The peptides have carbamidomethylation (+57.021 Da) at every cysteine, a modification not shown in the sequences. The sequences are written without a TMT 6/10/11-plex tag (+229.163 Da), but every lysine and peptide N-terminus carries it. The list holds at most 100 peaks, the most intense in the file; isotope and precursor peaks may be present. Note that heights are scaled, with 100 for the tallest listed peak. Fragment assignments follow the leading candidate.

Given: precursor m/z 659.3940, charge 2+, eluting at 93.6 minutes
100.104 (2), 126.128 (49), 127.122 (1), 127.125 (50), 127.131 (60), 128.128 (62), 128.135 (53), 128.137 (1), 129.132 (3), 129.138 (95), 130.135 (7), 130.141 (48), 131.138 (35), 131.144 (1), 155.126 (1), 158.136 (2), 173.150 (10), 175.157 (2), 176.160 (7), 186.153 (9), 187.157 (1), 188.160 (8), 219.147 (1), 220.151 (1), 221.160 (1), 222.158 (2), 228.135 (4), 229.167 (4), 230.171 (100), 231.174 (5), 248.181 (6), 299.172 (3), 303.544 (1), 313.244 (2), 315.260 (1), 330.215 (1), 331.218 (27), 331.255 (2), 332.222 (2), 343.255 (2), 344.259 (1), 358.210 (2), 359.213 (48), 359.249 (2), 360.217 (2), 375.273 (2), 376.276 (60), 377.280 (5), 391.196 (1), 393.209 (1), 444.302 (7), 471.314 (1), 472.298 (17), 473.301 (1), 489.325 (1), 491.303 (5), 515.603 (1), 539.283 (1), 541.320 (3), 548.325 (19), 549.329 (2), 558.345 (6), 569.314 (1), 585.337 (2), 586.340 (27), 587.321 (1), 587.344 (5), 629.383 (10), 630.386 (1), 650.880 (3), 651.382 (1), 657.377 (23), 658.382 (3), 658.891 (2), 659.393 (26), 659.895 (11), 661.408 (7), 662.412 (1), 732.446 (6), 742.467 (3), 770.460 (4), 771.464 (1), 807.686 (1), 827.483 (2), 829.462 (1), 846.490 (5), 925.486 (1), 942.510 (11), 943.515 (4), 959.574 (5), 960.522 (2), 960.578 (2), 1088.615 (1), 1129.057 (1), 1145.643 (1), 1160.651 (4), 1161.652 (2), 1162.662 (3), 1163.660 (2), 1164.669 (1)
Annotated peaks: y1 at 376.276, y2 at 491.303, y3 at 548.325, y4 at 661.408, y5 at 732.446, y6 at 846.490, y7 at 959.574, b1 at 359.213, b2 at 472.298, b3 at 586.340, b4 at 657.377, b5 at 770.460, b6 at 827.483, b7 at 942.510, y1-NH3 at 359.249, y5-NH3++ at 358.210, y6-NH3 at 829.462, b3-NH3 at 569.314, b7-NH3 at 925.486, a1 at 331.218, a2 at 444.302, a3 at 558.345, a4 at 629.383, a5 at 742.467, parent-NH3++ at 650.880, parent++ at 659.393, int LN at 228.135, int LNA at 299.172, whole tag at 230.171, tag reporter at 126.128, tag reporter at 127.122, tag reporter at 127.125, tag reporter at 127.131, tag reporter at 128.128, tag reporter at 128.135, tag reporter at 128.137, tag reporter at 129.132, tag reporter at 129.138, tag reporter at 130.135, tag reporter at 130.141, tag reporter at 131.138, tag reporter at 131.144, whole tag isotope at 231.174, a1 isotope at 332.222, b1 isotope at 360.217, y1 isotope at 377.280, b2 isotope at 473.301, y3 isotope at 549.329, b3 isotope at 587.344, a4 isotope at 630.386, parent-NH3++ isotope at 651.382, b4 isotope at 658.382, parent++ isotope at 659.895, y4 isotope at 662.412, b5 isotope at 771.464, b7 isotope at 943.515, y7 isotope at 960.578
Plausible peptides: {"ELNALGDK": 0.99}
Chemical formula: C52[13C]8H102N12[15N]2O18
Theoretical neutral mass: 1316.7706 Da
Share of listed intensity explained: 91%
Backbone bonds with an ion: 7 of 7
Species: Emiliania huxleyi
Measured neutral mass: 1316.773 Da
Order not fixed by the main ion series: none

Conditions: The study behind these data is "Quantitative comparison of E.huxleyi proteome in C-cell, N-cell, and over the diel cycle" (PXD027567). Material from Emiliania huxleyi was analysed. The digesting enzyme was trypsin. Acquired on Q Exactive HF with HCD.